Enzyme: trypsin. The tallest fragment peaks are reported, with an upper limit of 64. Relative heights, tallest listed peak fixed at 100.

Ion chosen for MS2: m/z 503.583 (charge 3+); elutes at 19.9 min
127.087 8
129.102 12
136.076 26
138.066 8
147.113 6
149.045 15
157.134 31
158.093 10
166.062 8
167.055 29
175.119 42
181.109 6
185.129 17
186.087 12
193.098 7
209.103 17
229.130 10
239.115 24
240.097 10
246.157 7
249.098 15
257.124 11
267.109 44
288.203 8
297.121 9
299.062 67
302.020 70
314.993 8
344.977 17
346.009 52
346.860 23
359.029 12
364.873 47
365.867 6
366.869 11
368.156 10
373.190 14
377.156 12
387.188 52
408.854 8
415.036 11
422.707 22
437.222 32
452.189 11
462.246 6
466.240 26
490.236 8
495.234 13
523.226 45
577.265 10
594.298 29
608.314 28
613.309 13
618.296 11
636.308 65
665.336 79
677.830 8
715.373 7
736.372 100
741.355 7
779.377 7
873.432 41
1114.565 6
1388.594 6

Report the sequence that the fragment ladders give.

Precursor: m/z 503.583; charge: 3+; neutral mass: 1507.727 Da.

y series from the C-terminal end, starting value H2O + H+ (19.018):
y1 175.119: +156.101 = R
y2 246.157: +71.038 = A
y4 466.240: +220.083 = perhaps G + Y (order unknown)
y5 594.298: +128.058 = Q
y6 665.336: +71.038 = A
y7 736.372: +71.036 = A
y8 873.432: +137.060 = H
y? 1114.565: +241.133 = perhaps L/I + Q (order unknown)
Last y ion to MH+: 394.17 = an unresolved gap

b ions in order from the N-terminus, measured from a proton (1.007):
b2 267.109: +266.102 = perhaps E + H (order unknown)
b4 452.189: +185.080 = perhaps A + N, or G + Q (order unknown)
b5 523.226: +71.037 = A
b6 636.308: +113.082 = L/I

Between the cleavages of b 267.109 and y 1114.565, by the precursor mass: 128.07 = Q
Between the cleavages of b 452.189 and y 1114.565, by the precursor mass: 57.01 = G

Result: {266.102}QGALHAAQ{220.083}AR, incomplete where a mass is shown. Any L could be I.

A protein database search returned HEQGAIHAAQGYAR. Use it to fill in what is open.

The gap of 266.102 is HE, calculated 266.102.
The gap of 220.083 is GY, calculated 220.085.
The peptide's calculated mass is 1507.728 Da.

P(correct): 99%
Annotated peaks: 175.119 y1, 246.157 y2, 466.240 y4, 594.298 y5, 665.336 y6, 736.372 y7, 873.432 y8, 437.222 y8++, 1114.565 y11, 267.109 b2, 452.189 b4, 523.226 b5, 636.308 b6, 387.188 b7++, 422.707 b8++, 158.093 y1-NH3, 229.130 y2-NH3, 613.309 y12-NH3++, 677.830 y13-NH3++, 249.098 b2-H2O, 377.156 b3-H2O, 618.296 b6-H2O, 239.115 a2, 495.234 a5, 608.314 a6, 157.134 AI-CO internal, 181.109 HA-CO internal, 185.129 AI internal, 186.087 QG internal, 209.103 HA internal, 257.124 QGA internal, 136.076 imm(Y)